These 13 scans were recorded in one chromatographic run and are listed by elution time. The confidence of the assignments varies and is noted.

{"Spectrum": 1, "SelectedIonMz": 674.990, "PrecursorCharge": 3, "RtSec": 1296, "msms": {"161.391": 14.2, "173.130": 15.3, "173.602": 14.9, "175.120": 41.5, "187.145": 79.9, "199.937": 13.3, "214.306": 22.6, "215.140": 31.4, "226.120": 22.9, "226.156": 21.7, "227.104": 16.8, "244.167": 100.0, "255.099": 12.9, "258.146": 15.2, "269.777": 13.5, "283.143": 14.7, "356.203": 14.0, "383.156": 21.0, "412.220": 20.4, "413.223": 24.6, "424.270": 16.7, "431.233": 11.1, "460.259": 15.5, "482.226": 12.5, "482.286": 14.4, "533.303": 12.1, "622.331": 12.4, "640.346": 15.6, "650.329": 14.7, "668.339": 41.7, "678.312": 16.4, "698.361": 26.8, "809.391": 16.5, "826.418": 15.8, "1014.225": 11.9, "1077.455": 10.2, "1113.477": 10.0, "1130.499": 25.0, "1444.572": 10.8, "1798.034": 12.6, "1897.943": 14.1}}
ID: EDARPVPQGSC(cam)QSELH(cam)R
Confidence in the match: 40%
Not ruled out: nothing close
Observed mass: 2021.948 Da
Annotated peaks:
175.120 → y1
283.143 → int. PQG
424.270 → int. ARPV
482.286 → y3
640.346 → a6
650.329 → b6-H2O
668.339 → b6
678.312 → y11(2+)
698.361 → y5
809.391 → y6-NH3
826.418 → y6
1113.477 → y9-NH3
1130.499 → y9

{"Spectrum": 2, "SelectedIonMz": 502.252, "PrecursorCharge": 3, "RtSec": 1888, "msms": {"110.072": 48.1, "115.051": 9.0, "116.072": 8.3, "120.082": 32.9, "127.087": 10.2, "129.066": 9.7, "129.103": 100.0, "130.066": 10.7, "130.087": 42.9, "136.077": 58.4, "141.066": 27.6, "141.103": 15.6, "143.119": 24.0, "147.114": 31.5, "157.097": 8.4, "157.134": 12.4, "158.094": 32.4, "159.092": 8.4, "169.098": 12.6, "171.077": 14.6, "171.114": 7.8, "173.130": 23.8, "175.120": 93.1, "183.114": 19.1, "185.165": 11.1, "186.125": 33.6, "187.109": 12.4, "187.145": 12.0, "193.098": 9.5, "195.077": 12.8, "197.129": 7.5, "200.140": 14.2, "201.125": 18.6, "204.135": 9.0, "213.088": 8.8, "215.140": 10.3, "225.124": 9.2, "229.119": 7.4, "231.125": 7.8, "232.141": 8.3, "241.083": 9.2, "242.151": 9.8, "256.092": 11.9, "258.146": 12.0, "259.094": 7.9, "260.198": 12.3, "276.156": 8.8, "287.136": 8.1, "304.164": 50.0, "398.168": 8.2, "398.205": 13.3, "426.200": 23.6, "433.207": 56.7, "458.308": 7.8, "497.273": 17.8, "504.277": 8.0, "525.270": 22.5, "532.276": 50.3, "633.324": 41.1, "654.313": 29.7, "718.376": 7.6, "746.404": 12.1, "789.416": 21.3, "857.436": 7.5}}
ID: (cam)-VAGMDVELTVEER
Confidence in the match: 50%
Not ruled out: VAGMD(cam)VELTVEER (10%); VAGM(cam)DVELTVEER (5%)
Observed mass: 1503.734 Da
Annotated peaks (first sequence):
129.103 → a1
157.097 → b1
158.094 → y1-NH3
175.120 → y1
200.140 → a2
287.136 → y2-NH3
304.164 → y2
433.207 → y3
532.276 → y4
633.324 → y5
746.404 → y6
857.436 → y7-H2O

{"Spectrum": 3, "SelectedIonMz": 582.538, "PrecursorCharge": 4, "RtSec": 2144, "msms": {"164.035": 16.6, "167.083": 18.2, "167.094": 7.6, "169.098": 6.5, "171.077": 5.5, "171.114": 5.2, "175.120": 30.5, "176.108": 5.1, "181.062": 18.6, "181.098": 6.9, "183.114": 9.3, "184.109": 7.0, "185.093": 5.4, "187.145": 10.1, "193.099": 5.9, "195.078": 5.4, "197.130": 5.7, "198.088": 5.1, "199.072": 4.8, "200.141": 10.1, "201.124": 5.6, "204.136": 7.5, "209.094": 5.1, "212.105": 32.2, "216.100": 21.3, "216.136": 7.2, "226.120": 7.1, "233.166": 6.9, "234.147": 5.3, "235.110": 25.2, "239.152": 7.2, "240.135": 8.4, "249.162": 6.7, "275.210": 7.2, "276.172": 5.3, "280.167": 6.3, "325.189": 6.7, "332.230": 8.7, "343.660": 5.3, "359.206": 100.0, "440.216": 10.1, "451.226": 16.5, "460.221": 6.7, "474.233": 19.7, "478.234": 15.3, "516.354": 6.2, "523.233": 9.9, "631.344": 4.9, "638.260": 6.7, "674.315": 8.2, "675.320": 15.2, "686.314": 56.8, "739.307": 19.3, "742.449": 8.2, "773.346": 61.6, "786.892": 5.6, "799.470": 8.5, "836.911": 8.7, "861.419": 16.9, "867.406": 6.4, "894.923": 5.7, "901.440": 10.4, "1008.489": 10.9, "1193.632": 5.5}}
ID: SQPNLDTC(cam)AFH(cam)EQPELQKK
Confidence in the match: 25%
Not ruled out: SQPNLDTC(cam)AFHE(cam)QPELQKK (5%); SQPNLDTC(cam)AFHEQPE(cam)LQKK (5%)
Observed mass: 2326.123 Da
Annotated peaks (first sequence):
198.088 → b2-H2O
199.072 → b2-NH3
216.100 → b2
275.210 → y2
516.354 → y4
742.449 → y6
836.911 → y13(2+)
1193.632 → y9

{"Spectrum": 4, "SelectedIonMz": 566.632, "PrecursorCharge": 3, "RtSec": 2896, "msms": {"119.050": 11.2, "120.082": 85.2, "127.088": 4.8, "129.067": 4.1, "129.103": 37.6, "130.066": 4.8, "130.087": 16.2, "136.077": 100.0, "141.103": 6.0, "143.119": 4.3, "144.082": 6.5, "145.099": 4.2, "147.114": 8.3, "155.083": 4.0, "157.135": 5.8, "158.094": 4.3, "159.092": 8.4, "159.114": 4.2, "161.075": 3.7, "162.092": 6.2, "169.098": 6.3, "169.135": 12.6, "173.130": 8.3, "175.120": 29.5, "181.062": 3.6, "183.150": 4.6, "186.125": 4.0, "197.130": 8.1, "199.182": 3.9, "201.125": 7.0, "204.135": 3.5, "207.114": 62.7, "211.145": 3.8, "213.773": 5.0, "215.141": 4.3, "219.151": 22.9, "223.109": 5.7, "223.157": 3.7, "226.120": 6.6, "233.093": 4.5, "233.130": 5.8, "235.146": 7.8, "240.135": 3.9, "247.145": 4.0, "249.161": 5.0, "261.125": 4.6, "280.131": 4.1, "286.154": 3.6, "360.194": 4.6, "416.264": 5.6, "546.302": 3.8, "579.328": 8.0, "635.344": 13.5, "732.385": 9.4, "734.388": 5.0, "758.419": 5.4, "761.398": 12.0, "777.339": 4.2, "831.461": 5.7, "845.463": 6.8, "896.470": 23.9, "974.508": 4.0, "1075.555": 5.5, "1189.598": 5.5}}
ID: VFVYNTELWENKR
Confidence in the match: 95%
Not ruled out: nothing close
PTMs: none | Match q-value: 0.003 | Protein's organism: Homo sapiens | Observed mass: 1696.874 Da
Annotated peaks:
120.082 → immonium F
136.077 → immonium Y
158.094 → y1-NH3
159.092 → immonium W
175.120 → y1
219.151 → a2
247.145 → b2
546.302 → y4
732.385 → y5
845.463 → y6
974.508 → y7
1075.555 → y8
1189.598 → y9

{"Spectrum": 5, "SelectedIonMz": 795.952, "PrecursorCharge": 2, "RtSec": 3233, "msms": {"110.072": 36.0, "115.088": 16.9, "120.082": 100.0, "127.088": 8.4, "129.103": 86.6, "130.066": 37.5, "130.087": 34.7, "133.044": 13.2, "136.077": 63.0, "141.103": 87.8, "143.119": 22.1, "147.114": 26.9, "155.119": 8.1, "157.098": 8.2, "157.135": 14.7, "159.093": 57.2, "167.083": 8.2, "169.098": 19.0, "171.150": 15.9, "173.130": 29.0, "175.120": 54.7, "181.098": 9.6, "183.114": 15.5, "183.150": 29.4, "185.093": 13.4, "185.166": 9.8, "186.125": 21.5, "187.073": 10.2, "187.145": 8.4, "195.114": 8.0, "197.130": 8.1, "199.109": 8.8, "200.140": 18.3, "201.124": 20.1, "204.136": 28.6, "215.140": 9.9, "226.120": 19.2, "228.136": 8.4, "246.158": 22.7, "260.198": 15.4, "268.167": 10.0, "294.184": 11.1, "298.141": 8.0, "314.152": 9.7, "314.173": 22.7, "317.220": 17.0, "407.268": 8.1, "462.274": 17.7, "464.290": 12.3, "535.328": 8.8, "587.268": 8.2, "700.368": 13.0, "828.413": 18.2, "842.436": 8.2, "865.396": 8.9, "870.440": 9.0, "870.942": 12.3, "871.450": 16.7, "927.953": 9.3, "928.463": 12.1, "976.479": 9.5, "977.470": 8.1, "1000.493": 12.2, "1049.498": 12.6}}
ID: K(cam)VESLQEEIAFLK
Confidence in the match: 35%
Not ruled out: nothing close
Observed mass: 1589.889 Da
Annotated peaks:
120.082 → immonium F
129.103 → y1-H2O
130.087 → y1-NH3
147.114 → y1
260.198 → y2
268.167 → b2-NH3
407.268 → y3
871.450 → b7
1000.493 → b8

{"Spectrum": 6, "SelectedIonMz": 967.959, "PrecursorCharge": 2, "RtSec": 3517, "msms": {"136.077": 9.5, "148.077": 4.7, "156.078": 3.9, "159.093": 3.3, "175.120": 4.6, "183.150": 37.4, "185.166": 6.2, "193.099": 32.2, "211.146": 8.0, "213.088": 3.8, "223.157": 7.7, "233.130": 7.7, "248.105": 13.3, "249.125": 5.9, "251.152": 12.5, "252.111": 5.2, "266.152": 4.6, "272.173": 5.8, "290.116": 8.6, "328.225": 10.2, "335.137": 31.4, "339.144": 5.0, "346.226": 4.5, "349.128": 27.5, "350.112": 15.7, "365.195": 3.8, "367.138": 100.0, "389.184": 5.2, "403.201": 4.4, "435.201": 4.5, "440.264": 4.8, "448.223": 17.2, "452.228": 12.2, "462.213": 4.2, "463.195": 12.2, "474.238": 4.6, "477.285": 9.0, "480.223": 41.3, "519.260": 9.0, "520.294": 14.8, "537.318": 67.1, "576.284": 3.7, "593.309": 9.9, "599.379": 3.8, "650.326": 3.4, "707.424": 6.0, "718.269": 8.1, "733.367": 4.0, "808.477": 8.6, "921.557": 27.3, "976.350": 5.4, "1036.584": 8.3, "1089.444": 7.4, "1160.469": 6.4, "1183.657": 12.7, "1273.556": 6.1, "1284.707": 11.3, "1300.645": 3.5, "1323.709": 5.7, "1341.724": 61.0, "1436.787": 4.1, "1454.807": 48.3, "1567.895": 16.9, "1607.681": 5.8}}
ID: (cam)-YNLAIEEHC(cam)TFGDPIV
Confidence in the match: 40%
Not ruled out: nothing close
Observed mass: 1933.903 Da
Annotated peaks:
136.077 → immonium Y
193.099 → a1
328.225 → y3
335.137 → b2
448.223 → b3
519.260 → b4
1607.681 → b13

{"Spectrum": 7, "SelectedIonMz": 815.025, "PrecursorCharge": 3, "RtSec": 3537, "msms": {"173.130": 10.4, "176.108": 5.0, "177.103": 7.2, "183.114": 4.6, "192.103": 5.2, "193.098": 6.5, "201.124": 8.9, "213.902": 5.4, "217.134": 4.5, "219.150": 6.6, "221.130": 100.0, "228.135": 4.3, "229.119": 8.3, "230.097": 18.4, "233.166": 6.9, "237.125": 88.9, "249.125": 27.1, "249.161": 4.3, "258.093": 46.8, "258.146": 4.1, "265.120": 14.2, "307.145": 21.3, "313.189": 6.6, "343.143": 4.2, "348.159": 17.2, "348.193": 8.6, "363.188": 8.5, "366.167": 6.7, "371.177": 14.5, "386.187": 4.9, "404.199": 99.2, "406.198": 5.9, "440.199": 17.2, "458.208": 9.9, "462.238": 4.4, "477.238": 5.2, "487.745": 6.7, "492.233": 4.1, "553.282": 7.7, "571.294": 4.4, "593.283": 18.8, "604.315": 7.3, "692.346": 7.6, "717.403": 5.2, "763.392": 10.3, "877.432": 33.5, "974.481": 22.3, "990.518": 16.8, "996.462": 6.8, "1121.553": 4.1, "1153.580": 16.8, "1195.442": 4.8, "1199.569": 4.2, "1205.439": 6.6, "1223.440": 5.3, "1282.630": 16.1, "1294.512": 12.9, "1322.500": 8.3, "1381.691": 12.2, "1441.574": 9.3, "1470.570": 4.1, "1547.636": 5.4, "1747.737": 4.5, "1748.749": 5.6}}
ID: TYTVGC(cam)EEC(cam)TVFPC(cam)LSIPC(cam)K and a sodium ion in place of a proton (+21.982 Da), position not fixed by the fragments
Confidence in the match: 90%
Not ruled out: nothing close
Protein's organism: Homo sapiens | Observed mass: 2442.053 Da
Annotated peaks:
237.125 → a2
258.146 → int. TVG
265.120 → b2
307.145 → y2
348.159 → b3-H2O
348.193 → int. TVF
366.167 → b3
371.177 → int. PC(cam)L
386.187 → y3-H2O
404.199 → y3
458.208 → int. PC(cam)LS
487.745 → y8(2+)
571.294 → int. PC(cam)LSI
604.315 → y5
717.403 → y6
877.432 → y7
974.481 → y8
1121.553 → y9
1195.442 → a10
1205.439 → b10-H2O
1223.440 → b10
1294.512 → a11
1322.500 → b11

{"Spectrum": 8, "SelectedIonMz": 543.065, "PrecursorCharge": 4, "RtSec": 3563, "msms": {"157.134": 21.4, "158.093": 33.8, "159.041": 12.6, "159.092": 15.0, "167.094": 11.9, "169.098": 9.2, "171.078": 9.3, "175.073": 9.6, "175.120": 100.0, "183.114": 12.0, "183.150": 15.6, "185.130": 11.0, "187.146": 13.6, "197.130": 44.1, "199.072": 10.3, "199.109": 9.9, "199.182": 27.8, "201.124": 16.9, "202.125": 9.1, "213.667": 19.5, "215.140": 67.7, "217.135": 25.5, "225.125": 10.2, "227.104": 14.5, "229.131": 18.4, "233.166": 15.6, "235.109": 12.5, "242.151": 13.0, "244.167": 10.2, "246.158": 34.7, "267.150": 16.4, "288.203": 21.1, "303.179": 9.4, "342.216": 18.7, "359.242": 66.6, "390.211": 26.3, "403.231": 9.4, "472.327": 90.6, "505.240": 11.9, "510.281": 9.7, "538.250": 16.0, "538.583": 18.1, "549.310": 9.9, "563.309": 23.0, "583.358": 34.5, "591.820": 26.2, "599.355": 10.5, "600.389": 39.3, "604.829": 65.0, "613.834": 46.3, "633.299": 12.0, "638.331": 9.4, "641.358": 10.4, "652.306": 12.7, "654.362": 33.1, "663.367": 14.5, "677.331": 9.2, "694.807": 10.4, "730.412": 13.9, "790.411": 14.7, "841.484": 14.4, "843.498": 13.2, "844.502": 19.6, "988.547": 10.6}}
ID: (cam)-KTLQALEFHTVPFQLLAR
Confidence in the match: 65%
Not ruled out: K(cam)TLQALEFHTVPFQLLAR (5%)
Observed mass: 2168.231 Da
Annotated peaks (first sequence):
157.134 → int. AL-CO
158.093 → y1-NH3
175.120 → y1
183.114 → int. TV-H2O
185.130 → int. AL
187.146 → int. TL-CO
197.130 → int. VP
201.124 → int. TV
215.140 → int. TL
229.131 → y2-NH3
242.151 → int. LQ
246.158 → y2
342.216 → y3-NH3
359.242 → y3
472.327 → y4
563.309 → b9(2+)
583.358 → y5-NH3
599.355 → b5
600.389 → y5
604.829 → b10-H2O(2+)
613.834 → b10(2+)
654.362 → b11-H2O(2+)
663.367 → b11(2+)
841.484 → b7
844.502 → y7
988.547 → b8

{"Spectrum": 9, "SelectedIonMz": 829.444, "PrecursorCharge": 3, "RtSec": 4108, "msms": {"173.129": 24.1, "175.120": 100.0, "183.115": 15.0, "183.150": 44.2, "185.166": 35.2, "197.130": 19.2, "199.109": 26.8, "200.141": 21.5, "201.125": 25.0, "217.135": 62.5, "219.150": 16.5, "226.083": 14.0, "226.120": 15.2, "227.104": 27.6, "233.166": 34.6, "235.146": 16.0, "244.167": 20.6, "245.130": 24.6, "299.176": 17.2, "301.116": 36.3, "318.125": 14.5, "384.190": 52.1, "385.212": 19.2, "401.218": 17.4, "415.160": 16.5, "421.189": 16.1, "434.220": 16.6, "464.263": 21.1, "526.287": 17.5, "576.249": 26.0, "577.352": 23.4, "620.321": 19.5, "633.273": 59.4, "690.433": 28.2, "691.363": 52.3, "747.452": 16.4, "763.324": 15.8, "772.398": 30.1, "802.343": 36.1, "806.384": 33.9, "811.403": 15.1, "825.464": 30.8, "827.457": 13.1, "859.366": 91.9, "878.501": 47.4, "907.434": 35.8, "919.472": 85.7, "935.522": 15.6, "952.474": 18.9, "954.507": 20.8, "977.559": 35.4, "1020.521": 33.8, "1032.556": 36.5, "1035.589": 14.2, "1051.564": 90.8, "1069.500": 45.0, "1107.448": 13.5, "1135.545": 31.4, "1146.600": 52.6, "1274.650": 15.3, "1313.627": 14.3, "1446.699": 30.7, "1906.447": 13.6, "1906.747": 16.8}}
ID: AVVHGILMGVPVPFPIPEPDGC(cam)K(cam)
Confidence in the match: 30%
Not ruled out: nothing close
Observed mass: 2485.310 Da
Annotated peaks:
421.189 → y3
464.263 → b5
577.352 → b6
633.273 → y5
690.433 → b7
859.366 → y7
878.501 → b9
977.559 → b10
1069.500 → y9
1313.627 → y11

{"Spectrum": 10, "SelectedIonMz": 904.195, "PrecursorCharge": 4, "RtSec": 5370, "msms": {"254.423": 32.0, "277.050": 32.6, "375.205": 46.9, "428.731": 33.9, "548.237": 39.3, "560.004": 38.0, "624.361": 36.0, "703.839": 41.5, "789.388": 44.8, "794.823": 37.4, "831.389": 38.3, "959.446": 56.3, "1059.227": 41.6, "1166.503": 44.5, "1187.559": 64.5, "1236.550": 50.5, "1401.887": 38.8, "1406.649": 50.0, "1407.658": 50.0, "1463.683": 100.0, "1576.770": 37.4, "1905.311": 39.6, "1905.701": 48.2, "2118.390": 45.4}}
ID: KLDTNSDGQLDFSEFLNLIGGLAMAC(cam)H(cam)DSFLK
Confidence in the match: 25%
Not ruled out: KLDTNSDGQLDFSEFLNLIGGLAMAC(cam)HD(cam)SFLK (5%); KLDTNSDGQLDFSEFLNLIGGLAM(cam)AC(cam)HDSFLK (5%)
Observed mass: 3612.751 Da
Annotated peaks (first sequence):
375.205 → int. FLN
703.839 → y12(2+)
831.389 → b8
959.446 → b9
1187.559 → b11
1236.550 → y10
1463.683 → y13
1576.770 → y14

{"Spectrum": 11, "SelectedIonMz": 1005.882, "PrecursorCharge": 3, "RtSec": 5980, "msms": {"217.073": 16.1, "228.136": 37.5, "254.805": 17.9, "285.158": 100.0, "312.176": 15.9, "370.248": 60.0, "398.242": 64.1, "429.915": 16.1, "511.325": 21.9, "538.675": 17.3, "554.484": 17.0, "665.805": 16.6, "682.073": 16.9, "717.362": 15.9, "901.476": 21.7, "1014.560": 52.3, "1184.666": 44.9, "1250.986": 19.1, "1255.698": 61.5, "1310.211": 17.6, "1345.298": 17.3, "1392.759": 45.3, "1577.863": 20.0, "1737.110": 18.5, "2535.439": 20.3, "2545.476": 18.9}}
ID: (cam)-IGGILANELSVDEAALHAAVIAINEAIDR
Confidence in the match: 40%
Not ruled out: nothing close
Observed mass: 3014.624 Da
Annotated peaks:
228.136 → b2
285.158 → b3
370.248 → a4
398.242 → b4
511.325 → b5
717.362 → y6
901.476 → y8
1014.560 → y9
1184.666 → y11
1255.698 → y12
1392.759 → y13

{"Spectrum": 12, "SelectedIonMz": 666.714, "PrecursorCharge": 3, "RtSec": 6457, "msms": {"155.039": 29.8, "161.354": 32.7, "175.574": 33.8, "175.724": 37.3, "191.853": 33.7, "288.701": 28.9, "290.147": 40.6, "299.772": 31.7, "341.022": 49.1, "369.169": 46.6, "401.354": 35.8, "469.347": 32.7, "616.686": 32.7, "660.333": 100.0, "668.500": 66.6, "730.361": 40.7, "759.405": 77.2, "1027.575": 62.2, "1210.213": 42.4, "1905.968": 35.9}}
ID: VPIPC(cam)YLIALVVGALES(fo)R
Confidence in the match: 40%
Not ruled out: nothing close
Observed mass: 1997.120 Da
Annotated peaks:
290.147 → y2
660.333 → y6
730.361 → b6
759.405 → y7
1027.575 → b9

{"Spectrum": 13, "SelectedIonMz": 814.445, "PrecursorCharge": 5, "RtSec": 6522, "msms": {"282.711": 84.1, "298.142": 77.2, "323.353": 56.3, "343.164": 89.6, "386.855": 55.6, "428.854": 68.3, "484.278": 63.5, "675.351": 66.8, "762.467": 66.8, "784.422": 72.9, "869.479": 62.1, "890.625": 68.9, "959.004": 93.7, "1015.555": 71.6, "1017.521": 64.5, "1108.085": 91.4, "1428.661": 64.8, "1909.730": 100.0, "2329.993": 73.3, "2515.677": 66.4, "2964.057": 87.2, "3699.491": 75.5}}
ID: NSVTSLLSIINDLLEQLGQLDTVDLN(deam)KLNEIEGTLNK
Confidence in the match: 50%
Not ruled out: nothing close
Observed mass: 4067.189 Da
Annotated peaks:
343.164 → int. IND
484.278 → int. LLEQ
784.422 → b8-H2O
959.004 → y17(2+)
1015.555 → y18(2+)
1017.521 → y9
1108.085 → y20(2+)

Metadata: Organism(s): Homo sapiens. Sample conditions: strain: MDA-MB-231; material: conditioned medium (secretome); health: breast cancer; time: 48 h conditioning. The proteins underwent trypsin digestion. MS used: Q Exactive HF.